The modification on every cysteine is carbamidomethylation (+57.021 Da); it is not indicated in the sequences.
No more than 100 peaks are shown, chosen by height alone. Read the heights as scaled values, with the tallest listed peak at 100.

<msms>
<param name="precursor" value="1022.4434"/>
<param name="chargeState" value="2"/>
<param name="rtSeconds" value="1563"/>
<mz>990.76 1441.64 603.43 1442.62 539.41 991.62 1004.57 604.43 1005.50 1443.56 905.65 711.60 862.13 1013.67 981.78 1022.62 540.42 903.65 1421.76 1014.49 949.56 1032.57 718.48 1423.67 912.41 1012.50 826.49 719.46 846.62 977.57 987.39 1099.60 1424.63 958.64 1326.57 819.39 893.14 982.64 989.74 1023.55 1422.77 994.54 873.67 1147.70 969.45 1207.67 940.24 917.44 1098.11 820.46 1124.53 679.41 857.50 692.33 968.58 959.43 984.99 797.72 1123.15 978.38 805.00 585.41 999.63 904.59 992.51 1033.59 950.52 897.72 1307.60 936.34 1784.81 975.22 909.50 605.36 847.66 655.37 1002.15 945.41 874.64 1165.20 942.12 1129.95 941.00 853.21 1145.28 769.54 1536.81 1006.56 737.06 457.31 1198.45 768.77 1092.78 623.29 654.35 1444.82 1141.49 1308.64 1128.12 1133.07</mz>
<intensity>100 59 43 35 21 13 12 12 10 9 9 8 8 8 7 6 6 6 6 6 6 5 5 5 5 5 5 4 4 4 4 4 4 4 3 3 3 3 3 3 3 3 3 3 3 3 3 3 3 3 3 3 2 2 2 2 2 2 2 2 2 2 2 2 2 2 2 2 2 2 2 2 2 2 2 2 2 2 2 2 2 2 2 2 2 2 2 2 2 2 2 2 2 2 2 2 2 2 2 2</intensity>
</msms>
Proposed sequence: SFSWDNCDEGKDPM[+15.9949]VLK
Confidence: 0.99
Modified residues: oxidation on M14
Monoisotopic mass: 2042.8714 Da
Precursor error: +0.4 ppm
Intensity explained: 39%
Source protein: GM2 activator protein (GM2A, Q3S4D6)
Location: 33-49
Protein's organism: Equus caballus
Order not fixed by the main ion series: S1-F2, S3-D5, P13-V15, L16-K17
Peak identities: 585.41 y5-H2O+, 603.43 y5+, 604.43 y5+ isotope, 623.29 b5+, 718.48 y6+, 846.62 y7+, 847.66 y7+ isotope, 903.65 y8+, 904.59 y8+ isotope, 905.65 y15++, 1012.50 b8+, 1013.67 prec-H2O++, 1032.57 y9+, 1033.59 y9+ isotope, 1124.53 b9-NH3+, 1141.49 b9+, 1147.70 y10+, 1198.45 b10+, 1307.60 y11+, 1326.57 b11+, 1421.76 y12+, 1422.77 y12+ isotope, 1423.67 b12-H2O+, 1441.64 b12+, 1442.62 b12+ isotope, 1784.81 b15+

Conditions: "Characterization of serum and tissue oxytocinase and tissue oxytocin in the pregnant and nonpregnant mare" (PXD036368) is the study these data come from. Sample origin: Equus caballus. The protease here was trypsin. Recorded on Orbitrap Fusion. Low-resolution MS/MS; allow 0.5 m/z on fragment masses.